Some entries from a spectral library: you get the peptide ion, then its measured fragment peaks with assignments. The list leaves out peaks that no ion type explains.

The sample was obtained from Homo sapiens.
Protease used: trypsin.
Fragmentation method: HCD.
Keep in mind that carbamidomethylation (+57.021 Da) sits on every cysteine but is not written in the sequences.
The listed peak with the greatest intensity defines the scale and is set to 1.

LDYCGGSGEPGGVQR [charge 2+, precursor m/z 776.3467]
1160.505, 0.208 y(12)+
1143.481, 0.020 y(12)-NH3+
1000.479, 0.620 y(11)+
982.461, 0.026 y(11)-H2O+
943.457, 0.188 y(10)+
939.347, 0.052 b(9)+
886.439, 0.124 y(9)+
799.404, 0.265 y(8)+
742.376, 0.058 y(7)+
662.288, 0.067 y(13)++
613.342, 1.000 y(6)+
596.319, 0.047 y(6)-NH3+
580.758, 0.104 y(12)++
552.211, 0.027 b(4)+
524.220, 0.026 a(4)+
516.286, 0.030 y(5)+
459.268, 0.025 y(4)+
439.130, 0.022 int DYC
402.239, 0.020 y(3)+
392.182, 0.128 b(3)+
324.101, 0.144 int YC
303.177, 0.082 y(2)+
275.080, 0.030 int CGG
229.118, 0.113 b(2)+
218.059, 0.022 int CG
201.123, 0.023 a(2)+
175.119, 0.083 y(1)+
136.076, 0.550 Imm-Y
133.043, 0.075 Imm-C(cam)
102.055, 0.070 Imm-E
Confidence: 99%

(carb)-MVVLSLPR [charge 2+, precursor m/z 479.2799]
783.509, 0.120 y(7)+
684.439, 0.636 y(6)+
666.429, 0.021 y(6)-H2O+
585.371, 0.296 y(5)+
567.360, 0.016 y(5)-H2O+
472.287, 0.177 y(4)+
385.255, 0.032 y(3)+
373.189, 0.058 b(3)+
368.229, 0.027 y(3)-NH3+
300.191, 0.054 int VLS
282.181, 0.040 int VLS-H2O
274.121, 0.232 b(2)+
272.171, 0.091 y(2)+
255.145, 0.263 y(2)-NH3+
246.127, 1.000 a(2)+
228.134, 0.016 y(4)-NH3++
213.159, 0.040 int VL
201.123, 0.013 int LS
185.165, 0.036 int VL-CO
183.112, 0.014 int LS-H2O
175.119, 0.104 y(1)+
173.128, 0.015 int LS-CO
158.092, 0.021 y(1)-NH3+
147.058, 0.076 a(1)+
112.087, 0.017 Imm-R-NH3
Confidence: 99%